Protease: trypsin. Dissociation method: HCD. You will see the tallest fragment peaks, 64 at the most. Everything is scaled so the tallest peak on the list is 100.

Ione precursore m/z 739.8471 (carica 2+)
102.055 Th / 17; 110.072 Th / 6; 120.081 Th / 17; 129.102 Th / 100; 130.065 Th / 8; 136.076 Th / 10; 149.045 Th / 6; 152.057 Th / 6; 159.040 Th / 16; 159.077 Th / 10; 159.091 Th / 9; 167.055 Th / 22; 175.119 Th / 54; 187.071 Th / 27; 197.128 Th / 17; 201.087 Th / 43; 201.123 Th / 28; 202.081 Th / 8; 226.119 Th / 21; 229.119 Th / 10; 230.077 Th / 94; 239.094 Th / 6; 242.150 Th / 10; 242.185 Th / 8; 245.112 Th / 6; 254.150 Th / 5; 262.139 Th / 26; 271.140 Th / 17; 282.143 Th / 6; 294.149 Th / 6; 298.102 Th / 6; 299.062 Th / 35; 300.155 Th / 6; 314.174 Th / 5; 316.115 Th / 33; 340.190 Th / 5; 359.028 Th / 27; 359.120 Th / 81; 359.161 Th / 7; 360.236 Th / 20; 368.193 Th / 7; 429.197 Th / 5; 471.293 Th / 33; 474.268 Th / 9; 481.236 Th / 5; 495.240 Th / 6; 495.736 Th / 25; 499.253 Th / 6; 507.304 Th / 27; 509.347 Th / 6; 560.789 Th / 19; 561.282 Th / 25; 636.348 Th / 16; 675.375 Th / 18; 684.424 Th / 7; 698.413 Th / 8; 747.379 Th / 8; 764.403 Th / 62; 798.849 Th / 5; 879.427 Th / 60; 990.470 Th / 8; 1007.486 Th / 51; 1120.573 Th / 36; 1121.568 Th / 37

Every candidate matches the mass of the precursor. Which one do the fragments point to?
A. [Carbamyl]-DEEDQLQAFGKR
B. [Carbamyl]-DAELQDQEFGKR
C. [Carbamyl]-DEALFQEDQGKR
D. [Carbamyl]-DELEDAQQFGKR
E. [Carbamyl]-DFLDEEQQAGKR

B
Matched b and y ions stand at 5 for A, 12 for B, 7 for C, 4 for D and 3 for E.

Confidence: 0.99
Ions assigned:
| m/z | ion |
|---|---|
| 175.119 | y1 +R |
| 360.236 | y3 +GK |
| 507.304 | y4 +F |
| 636.348 | y5 +E |
| 764.403 | y6 +Q |
| 879.427 | y7 +D |
| 1007.486 | y8 +Q |
| 1120.573 | y9 +L |
| 560.789 | y9^2 |
| 159.040 | b1 +[Carbamyl]-D |
| 230.077 | b2 +A |
| 359.120 | b3 +E |
| 747.379 | y6-NH3 |
| 990.470 | y8-NH3 |
| 495.240 | y8-H2O^2 |
| 495.736 | y8-NH3^2 |
| 202.081 | a2 |
| 201.087 | int(AE) |
| 242.150 | int(LQ) |
| 314.174 | int(AEL) |
| 102.055 | imm. E |
| 120.081 | imm. F |
| 1121.568 | y9 13C |